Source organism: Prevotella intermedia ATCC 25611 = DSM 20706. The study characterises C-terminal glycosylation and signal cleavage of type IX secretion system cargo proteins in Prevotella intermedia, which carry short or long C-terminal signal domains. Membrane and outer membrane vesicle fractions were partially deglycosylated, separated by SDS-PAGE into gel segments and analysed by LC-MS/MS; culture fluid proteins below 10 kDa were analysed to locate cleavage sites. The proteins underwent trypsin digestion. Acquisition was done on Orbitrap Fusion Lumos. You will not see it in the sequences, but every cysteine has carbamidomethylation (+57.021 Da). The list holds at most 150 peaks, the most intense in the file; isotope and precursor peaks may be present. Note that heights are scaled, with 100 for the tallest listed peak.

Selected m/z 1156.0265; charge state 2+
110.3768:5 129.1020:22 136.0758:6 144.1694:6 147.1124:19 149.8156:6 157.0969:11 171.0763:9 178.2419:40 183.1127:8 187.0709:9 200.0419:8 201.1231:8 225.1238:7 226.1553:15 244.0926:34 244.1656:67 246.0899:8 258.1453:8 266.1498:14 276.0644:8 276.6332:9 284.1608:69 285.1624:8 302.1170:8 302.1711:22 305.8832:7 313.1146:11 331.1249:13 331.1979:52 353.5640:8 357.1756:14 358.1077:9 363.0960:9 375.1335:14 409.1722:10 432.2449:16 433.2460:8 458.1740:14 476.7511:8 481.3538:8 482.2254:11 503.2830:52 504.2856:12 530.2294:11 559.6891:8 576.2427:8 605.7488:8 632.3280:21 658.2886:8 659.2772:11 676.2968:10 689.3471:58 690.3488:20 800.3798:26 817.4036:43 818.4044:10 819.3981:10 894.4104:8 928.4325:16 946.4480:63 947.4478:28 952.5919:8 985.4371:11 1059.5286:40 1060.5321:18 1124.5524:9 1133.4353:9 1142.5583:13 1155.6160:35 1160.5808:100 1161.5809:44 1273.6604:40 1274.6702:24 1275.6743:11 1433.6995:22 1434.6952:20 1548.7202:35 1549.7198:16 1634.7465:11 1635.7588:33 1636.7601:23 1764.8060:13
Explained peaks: 147.11 y1; 244.17 y2; 331.20 y3; 432.24 y4; 503.28 y5; 632.33 y6; 689.35 y7; 817.40 y8; 946.45 y9; 1059.53 y10; 1160.58 y11; 1273.66 y12; 1433.70 y13; 201.12 b2; 302.17 b3; 676.30 b6; 129.10 y1-H2O; 226.16 y2-H2O; 800.38 y8-NH3; 928.43 y9-H2O; 1142.56 y11-H2O; 183.11 b2-H2O; 284.16 b3-H2O; 530.23 b5-NH3; 658.29 b6-H2O; 659.28 b6-NH3; 187.07 int GE; 244.09 int NE; 246.09 int MN; 313.11 int NES-H2O; 331.12 int NES; 357.18 int ATSP; 375.13 int MNE; 285.16 b3-H2O iso1; 433.25 y4 iso1; 504.29 y5 iso1; 690.35 y7 iso1; 818.40 y8 iso1; 947.45 y9 iso1; 1060.53 y10 iso1; 1161.58 y11 iso1; 1274.67 y12 iso1; 1275.67 y12 iso2; 1434.70 y13 iso1
Potential peptides:
- LSTMNESNCITLEQGEATSPK via the M+1 peak: 90%
Formula: C93H156N26O38S2 | Theoretical neutral mass: 2309.0515 Da | Matched intensity: 71% | Cleavages seen: 16 of 20 | Observed mass: 2310.038 Da (M+1 peak) | Residues whose order the peaks leave open: L1-S2, M4-E6, S7-N8